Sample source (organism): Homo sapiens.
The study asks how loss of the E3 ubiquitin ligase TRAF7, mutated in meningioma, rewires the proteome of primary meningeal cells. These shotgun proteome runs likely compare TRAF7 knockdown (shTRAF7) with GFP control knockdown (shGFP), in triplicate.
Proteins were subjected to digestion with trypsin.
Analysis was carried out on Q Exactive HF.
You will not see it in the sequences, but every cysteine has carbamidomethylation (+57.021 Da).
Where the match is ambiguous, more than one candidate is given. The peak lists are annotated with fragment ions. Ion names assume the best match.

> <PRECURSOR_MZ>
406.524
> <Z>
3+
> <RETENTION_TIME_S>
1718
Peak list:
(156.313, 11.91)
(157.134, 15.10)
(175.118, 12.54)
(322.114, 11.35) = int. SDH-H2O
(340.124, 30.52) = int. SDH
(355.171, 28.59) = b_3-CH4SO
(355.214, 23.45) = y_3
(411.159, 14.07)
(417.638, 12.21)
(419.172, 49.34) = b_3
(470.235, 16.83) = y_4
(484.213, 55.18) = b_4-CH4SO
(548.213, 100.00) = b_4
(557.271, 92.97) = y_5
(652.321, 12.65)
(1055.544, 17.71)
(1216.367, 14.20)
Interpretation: RM[+15.9949]DEISDHAK
Estimated confidence: 99%
Modified residues: oxidation on M2; Theoretical neutral mass: 1216.5506 Da; Backbone bonds with an ion: 5 of 9; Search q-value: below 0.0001; Protein's organism: Homo sapiens; Measured neutral mass: 1216.550 Da; Stretches of unproven order: R1-D3, H8-K10